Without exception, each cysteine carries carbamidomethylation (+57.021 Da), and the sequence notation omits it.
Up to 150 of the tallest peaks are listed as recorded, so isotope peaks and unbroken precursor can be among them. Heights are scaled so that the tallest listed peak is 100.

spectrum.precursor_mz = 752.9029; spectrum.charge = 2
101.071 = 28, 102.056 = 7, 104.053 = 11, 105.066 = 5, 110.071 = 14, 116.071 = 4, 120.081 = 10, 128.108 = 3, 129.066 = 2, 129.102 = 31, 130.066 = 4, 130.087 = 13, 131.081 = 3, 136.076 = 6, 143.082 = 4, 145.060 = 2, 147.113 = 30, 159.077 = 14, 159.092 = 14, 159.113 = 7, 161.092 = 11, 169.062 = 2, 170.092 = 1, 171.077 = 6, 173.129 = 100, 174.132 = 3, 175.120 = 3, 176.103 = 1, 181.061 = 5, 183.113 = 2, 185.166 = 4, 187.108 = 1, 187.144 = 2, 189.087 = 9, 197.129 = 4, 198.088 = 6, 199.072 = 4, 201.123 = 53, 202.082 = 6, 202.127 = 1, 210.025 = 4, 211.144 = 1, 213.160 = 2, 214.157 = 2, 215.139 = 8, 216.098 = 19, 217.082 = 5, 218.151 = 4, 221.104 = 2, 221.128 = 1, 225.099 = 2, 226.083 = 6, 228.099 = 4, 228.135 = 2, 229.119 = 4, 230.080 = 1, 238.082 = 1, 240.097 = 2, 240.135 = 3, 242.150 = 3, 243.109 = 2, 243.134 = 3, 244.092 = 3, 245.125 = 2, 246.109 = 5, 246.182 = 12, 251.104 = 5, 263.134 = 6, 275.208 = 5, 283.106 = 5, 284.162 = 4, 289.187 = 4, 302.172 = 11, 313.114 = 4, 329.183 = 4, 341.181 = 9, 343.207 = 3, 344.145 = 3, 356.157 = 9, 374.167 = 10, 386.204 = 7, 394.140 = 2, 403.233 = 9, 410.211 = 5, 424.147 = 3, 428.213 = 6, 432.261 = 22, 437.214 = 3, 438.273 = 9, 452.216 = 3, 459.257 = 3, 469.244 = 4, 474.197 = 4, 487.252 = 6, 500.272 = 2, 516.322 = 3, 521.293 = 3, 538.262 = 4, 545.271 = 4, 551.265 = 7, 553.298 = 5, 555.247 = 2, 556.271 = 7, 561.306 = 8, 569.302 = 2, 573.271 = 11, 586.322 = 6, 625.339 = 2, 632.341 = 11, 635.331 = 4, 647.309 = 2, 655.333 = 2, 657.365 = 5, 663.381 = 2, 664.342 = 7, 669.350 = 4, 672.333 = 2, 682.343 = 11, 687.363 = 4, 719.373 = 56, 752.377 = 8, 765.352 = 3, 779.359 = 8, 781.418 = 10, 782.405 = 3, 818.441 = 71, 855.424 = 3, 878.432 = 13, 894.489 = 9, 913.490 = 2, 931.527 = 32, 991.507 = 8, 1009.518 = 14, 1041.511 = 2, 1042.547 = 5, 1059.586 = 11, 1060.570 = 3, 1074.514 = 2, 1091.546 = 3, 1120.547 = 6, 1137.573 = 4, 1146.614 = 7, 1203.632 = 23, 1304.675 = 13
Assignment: SLTGSQIVSAEWVK 0.99
Calculated mass: 1503.7933 Da | Bond coverage: 12 of 13 | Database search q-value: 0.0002
Peak annotations:
- 173.129: a2
- 818.441: y7
- 719.373: y6
- 201.123: b2
- 931.527: y8
- 129.102: y1-H2O
- 147.113: y1
- 101.071: imm. Q
- 1203.632: y11
- 432.261: y3
- 216.098: SQ internal
- 159.092: imm. W
- 159.077: TG internal
- 1304.675: y12
- 130.087: y1-NH3
- 246.182: y2
- 1059.586: y9
- 632.341: y5
- 302.172: b3
- 374.167: TGSQ internal
- 341.181: b4-H2O
- 215.139: LT internal
- 561.306: y4
- 386.204: GSQI internal
- 102.056: imm. E
- 556.271: b6-H2O
- 159.113: VS-CO internal
- 1146.614: y10
- 198.088: SQ-H2O internal
- 428.213: b5-H2O
- 246.109: TGS internal
- 474.197: SAEW internal
- 197.129: LT-H2O internal
- 329.183: SQI internal
- 284.162: b3-H2O
- 687.363: b7
- 185.166: IV-CO internal
- 228.099: TGS-H2O internal
- 242.150: QI internal
- 131.081: TG-CO internal
- 521.293: y9-H2O^2+
- 174.132: a2 isotope
- 187.144: LT-CO internal
- 183.113: b2-H2O
- 214.157: QI-CO internal
- 145.060: GS internal
- 213.160: IV internal
- 187.108: VS internal
- 202.127: b2 isotope

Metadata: Enzymatic digestion was performed using trypsin. Acquired on Orbitrap Fusion. Processing: isotope clusters collapsed and converted to charge 1; other peaks left as measured.